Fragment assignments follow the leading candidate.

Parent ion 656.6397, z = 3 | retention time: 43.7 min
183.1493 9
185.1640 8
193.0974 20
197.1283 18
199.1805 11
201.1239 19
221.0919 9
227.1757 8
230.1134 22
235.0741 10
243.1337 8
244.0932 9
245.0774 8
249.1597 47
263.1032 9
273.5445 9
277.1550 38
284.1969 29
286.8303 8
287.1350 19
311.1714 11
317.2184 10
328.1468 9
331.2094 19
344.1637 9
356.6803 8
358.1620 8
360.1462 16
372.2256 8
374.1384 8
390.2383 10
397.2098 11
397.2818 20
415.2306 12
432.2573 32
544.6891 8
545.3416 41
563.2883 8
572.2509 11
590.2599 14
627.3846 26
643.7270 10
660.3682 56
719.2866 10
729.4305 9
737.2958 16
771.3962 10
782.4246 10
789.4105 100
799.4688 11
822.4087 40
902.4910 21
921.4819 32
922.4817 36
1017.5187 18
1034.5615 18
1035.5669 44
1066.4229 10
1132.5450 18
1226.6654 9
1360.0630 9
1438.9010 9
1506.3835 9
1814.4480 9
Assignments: 331.21 = y3, 358.16 = internal DIE, 415.23 = y4-NH3, 432.26 = y4, 545.34 = y5, 572.25 = b5-H2O, 590.26 = b5, 660.37 = y6, 719.29 = b6-H2O, 737.30 = b6, 771.40 = y7-H2O, 789.41 = y7, 902.49 = y8, 1017.52 = y9, 1066.42 = b9, 1132.55 = y10
Suggested sequence: QNIM(ox)SM(ox)VDDIEDLTGVR 0.99
Modified residues: oxidation on M4 and oxidation on M6; Monoisotopic mass: 1966.8976 Da; Error: -0.2 ppm; From protein: DsrK protein (dsrK, Q8KAC0); Protein positions: 232-248; Organism: Chlorobaculum tepidum; Residues whose order the peaks leave open: Q1-S5, G15-R17

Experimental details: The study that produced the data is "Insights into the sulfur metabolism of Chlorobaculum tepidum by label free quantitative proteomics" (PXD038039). Taxon: Chlorobaculum tepidum TLS. Recorded for this sample: material: extracellular sulfur globules; time: 40 hours post incubation. Proteins were digested with trypsin. Note that fragmentation was by HCD.